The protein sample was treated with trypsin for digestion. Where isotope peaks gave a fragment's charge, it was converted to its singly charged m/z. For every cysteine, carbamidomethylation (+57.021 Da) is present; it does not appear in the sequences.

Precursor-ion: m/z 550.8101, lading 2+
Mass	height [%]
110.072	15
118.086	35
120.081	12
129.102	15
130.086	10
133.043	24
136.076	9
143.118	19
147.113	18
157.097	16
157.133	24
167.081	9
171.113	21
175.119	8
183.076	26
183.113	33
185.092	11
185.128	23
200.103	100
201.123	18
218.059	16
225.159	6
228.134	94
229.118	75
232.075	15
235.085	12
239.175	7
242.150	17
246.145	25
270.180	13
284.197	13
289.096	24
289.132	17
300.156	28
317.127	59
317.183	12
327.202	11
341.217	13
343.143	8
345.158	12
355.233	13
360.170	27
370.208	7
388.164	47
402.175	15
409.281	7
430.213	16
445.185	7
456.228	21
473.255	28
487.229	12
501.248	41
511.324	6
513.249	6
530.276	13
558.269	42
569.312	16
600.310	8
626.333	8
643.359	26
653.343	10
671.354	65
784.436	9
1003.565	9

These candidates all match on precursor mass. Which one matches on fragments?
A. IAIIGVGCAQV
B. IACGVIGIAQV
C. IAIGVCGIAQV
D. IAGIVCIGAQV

Answer: B
A count of matched b and y ions gives 5 for A, 9 for B, 7 for C and 7 for D.

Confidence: 99%
Marked peaks:
mz,ion
118.086,y1
246.145,y2
317.183,y3
185.128,b2
345.158,b3
402.175,b4
501.248,b5
671.354,b7
784.436,b8
228.134,y2-H2O
229.118,y2-NH3
300.156,y3-NH3
653.343,b7-H2O
157.133,a2
473.255,a5
643.359,a7
242.150,int GIA
270.180,int GVI
284.197,int IGI
289.096,int ACG
317.127,int CGV
327.202,int GVIG
355.233,int IGIA
370.208,int GIAQ
388.164,int ACGV
430.213,int CGVI
133.043,immonium C(cam)